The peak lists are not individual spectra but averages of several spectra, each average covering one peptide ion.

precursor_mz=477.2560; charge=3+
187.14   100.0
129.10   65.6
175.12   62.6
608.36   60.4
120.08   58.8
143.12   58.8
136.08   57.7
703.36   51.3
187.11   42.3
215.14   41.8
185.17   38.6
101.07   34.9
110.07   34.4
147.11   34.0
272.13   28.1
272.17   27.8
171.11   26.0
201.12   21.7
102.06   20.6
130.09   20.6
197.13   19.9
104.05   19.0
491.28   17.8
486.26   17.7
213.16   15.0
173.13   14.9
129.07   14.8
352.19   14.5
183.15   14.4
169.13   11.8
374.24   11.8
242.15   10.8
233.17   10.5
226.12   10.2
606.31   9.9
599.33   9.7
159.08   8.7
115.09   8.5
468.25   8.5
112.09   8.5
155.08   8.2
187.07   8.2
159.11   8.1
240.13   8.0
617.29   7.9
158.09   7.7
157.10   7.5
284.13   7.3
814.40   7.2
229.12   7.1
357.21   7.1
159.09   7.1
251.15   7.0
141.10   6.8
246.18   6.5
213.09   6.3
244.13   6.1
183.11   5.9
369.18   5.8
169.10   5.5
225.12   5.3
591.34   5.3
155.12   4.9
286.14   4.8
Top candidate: TLVGDLQPDSGTVK, confident, 99%
PTMs: none
Elemental formula: C61H104N16O23
From protein: Probable ATP-binding protein YbiT (ybiT, P0A9U3)
Location: 364-377
Species: Escherichia coli
Order not shown by the fragments: T1-L2, V3-D5, L6-Q7, S10-T12
Peak identities:
  101.07 imm(Q)
  129.10 y1-H2O
  130.09 y1-NH3
  147.11 y1
  187.14 a2
  197.13 b2-H2O
  215.14 b2
  246.18 y2
  272.13 internal VGD
  286.14 internal GDL
  352.19 y7^2
  468.25 b5-H2O
  486.26 b5
  491.28 y5
  606.31 y6
  703.36 y7
  814.40 y8-NH3

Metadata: Species: Escherichia coli. Dissociation method: HCD.